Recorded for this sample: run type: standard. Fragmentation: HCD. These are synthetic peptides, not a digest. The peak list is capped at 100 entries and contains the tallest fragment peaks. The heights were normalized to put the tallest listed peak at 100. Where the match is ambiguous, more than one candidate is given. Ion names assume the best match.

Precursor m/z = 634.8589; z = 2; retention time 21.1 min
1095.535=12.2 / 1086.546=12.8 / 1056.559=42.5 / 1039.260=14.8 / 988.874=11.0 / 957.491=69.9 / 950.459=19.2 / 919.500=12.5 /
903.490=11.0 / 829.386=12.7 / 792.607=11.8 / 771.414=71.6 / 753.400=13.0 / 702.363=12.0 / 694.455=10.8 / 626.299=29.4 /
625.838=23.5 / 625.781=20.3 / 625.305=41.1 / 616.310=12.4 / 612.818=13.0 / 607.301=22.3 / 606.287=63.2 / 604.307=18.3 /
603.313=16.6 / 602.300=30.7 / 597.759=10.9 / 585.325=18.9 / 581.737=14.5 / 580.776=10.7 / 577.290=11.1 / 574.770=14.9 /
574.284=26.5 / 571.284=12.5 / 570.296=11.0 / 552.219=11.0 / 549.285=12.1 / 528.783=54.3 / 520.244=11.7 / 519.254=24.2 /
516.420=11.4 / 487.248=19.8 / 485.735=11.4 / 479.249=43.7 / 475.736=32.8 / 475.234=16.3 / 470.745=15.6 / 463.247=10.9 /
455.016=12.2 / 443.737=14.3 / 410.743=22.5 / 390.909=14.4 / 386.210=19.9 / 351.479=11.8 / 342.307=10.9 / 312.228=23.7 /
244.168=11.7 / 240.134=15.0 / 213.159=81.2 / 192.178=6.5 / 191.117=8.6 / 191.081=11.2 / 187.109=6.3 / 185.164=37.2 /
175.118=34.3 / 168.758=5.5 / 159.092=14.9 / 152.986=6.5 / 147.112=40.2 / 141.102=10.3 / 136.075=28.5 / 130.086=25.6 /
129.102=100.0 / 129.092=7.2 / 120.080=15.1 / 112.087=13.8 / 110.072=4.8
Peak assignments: 129.10 [y1-H2O], 213.16 [b2], 771.41 [y6], 957.49 [y7], 528.78 [y8++], 479.25 [y7++], 1056.56 [y8], 147.11 [y1], 185.16 [a2], 130.09 [y1-NH3], 312.23 [b3], 386.21 [y6++], 585.33 [y9++], 159.09 [immonium W], 112.09 [immonium R-NH3], 753.40 [y6-H2O], 110.07 [immonium H]
Suggested sequence: VLVWHTRTEK
Reliability: 99%
Elemental formula: C58H93N17O15 | Monoisotopic mass: 1267.7037 Da | Intensity explained: 41% | Bonds covered: 5 of 9